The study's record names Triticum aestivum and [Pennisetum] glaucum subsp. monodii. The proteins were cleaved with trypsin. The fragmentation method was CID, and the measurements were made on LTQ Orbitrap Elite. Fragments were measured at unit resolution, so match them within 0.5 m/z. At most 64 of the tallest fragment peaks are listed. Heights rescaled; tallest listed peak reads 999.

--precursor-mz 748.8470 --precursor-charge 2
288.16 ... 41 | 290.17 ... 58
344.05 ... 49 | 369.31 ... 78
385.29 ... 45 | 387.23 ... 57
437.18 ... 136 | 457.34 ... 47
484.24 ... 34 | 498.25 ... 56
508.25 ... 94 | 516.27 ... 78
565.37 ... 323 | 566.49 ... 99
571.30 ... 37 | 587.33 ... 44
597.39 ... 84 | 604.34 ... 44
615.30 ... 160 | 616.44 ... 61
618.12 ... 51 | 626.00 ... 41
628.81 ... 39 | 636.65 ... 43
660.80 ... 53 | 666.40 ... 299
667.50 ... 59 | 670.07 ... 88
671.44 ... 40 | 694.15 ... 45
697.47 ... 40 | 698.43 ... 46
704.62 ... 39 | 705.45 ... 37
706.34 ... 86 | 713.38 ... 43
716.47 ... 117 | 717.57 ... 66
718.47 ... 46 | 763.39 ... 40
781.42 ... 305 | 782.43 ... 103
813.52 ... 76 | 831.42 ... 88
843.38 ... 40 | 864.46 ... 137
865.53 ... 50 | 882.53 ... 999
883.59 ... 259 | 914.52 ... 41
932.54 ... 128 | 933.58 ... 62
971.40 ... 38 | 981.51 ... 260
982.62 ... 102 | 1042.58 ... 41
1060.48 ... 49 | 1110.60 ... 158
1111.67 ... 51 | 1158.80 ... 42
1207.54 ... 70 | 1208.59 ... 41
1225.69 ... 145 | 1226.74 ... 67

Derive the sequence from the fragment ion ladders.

At charge 2+, a precursor m/z of 748.8470 gives a neutral mass of 1495.679 Da.

With water plus a proton (19.018) as the starting point, the y ladder from the C-terminus reads:
y2 290.17: +271.15 = a gap, perhaps D + R
y3 437.18: +147.01 = F
y4 508.25: +71.07 = A
y5 565.37: +57.12 = G
y6 666.40: +101.03 = T
y7 781.42: +115.02 = D
y8 882.53: +101.11 = T
y9 981.51: +98.98 = V
y10 1110.60: +129.09 = E
y11 1225.69: +115.09 = D
From the last y ion to the intact peptide (MH+): 271.00 = a gap, perhaps D + R

b series, N-terminal residue first, counted from a proton (1.007):
b(n) 387.23: +386.22 = an unresolved gap
b(n) 516.27: +129.04 = E
b(n) 615.30: +99.03 = V
b(n) 716.47: +101.17 = T
b(n) 831.42: +114.95 = D
b(n) 932.54: +101.12 = T
b(n) 1060.48: +127.94 = a gap, perhaps K/Q, or A + G
Step from the last b ion to MH+ less water: 418.20 = an unresolved gap

The steps fix [271.00 Da]DEVTDTGAF[271.15 Da], where a mass stands for residues that they leave open.

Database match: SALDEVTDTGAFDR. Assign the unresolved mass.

Gap 271.00 -> SAL (271.153)
Gap 271.15 -> DR (271.128)
Total: 1495.679 Da calculated, 1495.679 Da from the precursor.

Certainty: confident
Annotated peaks: 290.17 y2; 369.31 b4-H2O; 387.23 b4; 437.18 y3; 498.25 b5-H2O; 508.25 y4; 516.27 b5; 565.37 y5; 566.49 y5 M+1; 587.33 a6; 597.39 b6-H2O; 615.30 b6; 616.44 b6 M+1; 666.40 y6; 667.50 y6 M+1; 670.07 y12 2+; 698.43 b7-H2O; 716.47 b7; 717.57 b7 M+1; 763.39 y7-H2O; 781.42 y7; 782.43 y7 M+1; 813.52 b8-H2O; 831.42 b8; 864.46 y8-H2O; 882.53 y8; 883.59 y8 M+1; 914.52 b9-H2O; 932.54 b9; 933.58 b9 M+1; 981.51 y9; 982.62 y9 M+1; 1042.58 b11-H2O; 1060.48 b11; 1110.60 y10; 1111.67 y10 M+1; 1225.69 y11; 1226.74 y11 M+1